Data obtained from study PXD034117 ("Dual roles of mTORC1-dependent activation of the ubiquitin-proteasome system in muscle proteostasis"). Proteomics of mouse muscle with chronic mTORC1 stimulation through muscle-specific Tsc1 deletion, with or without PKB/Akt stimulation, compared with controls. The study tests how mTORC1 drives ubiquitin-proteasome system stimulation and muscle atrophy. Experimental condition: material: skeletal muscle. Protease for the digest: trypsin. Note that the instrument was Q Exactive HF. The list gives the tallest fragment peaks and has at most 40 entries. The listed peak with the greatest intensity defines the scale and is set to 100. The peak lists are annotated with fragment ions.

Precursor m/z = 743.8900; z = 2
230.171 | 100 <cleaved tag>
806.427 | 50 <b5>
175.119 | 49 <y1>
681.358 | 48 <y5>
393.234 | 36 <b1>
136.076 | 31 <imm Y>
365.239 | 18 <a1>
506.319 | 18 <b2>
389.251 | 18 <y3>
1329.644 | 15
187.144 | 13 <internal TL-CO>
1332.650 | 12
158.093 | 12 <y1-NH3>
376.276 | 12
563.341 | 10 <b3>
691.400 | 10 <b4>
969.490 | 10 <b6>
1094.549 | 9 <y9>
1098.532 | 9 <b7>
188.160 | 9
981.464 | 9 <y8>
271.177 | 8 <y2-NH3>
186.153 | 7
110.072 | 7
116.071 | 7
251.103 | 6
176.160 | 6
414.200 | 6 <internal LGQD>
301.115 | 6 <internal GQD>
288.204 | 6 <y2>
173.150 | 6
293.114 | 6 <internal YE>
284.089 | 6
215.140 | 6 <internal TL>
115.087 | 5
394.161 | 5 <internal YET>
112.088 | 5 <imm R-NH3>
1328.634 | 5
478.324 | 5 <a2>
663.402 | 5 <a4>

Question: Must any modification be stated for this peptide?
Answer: Yes: a TMT 6/10/11-plex tag on the N-terminus.

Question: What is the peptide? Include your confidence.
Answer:
1) [+229.1629]-YLGQDYETLR - good

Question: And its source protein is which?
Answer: Calpain-1 catalytic subunit (Capn1, O35350), residues 37 to 46.

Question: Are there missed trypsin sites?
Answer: No site was missed.